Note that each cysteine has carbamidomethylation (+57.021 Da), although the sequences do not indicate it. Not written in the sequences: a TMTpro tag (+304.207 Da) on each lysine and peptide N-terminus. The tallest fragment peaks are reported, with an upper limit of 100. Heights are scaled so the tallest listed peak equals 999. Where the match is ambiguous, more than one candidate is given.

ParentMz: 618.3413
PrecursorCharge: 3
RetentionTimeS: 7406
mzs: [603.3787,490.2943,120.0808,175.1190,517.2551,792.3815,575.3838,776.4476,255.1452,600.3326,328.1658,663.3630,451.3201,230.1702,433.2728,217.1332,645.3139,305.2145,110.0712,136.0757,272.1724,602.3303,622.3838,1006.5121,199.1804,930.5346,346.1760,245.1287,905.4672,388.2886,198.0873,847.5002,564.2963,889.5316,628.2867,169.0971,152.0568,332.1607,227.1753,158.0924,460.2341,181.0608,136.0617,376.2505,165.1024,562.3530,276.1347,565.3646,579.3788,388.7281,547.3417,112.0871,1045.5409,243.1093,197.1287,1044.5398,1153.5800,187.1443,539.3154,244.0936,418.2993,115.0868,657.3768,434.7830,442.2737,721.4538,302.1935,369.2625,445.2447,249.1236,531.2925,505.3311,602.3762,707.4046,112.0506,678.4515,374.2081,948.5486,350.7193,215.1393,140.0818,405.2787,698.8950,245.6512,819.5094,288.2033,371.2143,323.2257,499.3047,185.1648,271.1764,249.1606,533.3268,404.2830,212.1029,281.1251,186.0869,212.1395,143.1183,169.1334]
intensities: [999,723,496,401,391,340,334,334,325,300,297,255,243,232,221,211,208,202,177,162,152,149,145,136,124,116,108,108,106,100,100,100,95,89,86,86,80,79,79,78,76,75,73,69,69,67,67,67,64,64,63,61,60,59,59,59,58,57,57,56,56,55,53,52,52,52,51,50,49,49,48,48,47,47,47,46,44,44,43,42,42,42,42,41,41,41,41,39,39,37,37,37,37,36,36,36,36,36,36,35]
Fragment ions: 112.09 = imm. R-NH3; 120.08 = imm. F; 158.09 = y1-NH3; 175.12 = y1; 186.09 = int(QG); 187.14 = int(TI-CO); 197.13 = int(TI-H2O); 215.14 = int(TI); 217.13 = int(PF-CO); 243.11 = int(QGG); 245.13 = int(PF); 249.12 = int(FT); 255.15 = y2-NH3; 272.17 = y2; 276.13 = int(FQ); 305.21 = cleaved tag; 328.17 = int(PFT-H2O); 346.18 = int(PFT); 405.28 = a1; 433.27 = b1; 460.23 = y4; 490.29 = b2; 517.26 = y5; 575.38 = a3; 603.38 = b3; 628.29 = y6-NH3; 645.31 = y6; 792.38 = y7; 819.51 = a5; 847.50 = b5; 905.47 = y8; 930.53 = b6-H2O; 948.55 = b6; 1006.51 = y9; 1153.58 = y10
Candidates, best first: {"QGLPFTIFQGGMPR": "99%"}
Modifications: only the fixed ones
Chemical formula: C79[13C]7H134N20[15N]2O21S
Monoisotopic mass: 1851.9990 Da
Error: +1.6 ppm
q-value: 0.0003
Protein's organism: Homo sapiens

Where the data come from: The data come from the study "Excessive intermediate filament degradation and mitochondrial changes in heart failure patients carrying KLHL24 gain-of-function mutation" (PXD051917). Source organism: Homo sapiens. Peptides were produced with trypsin as the protease. The instrument in this experiment was Orbitrap Exploris 480; ions were fragmented by HCD.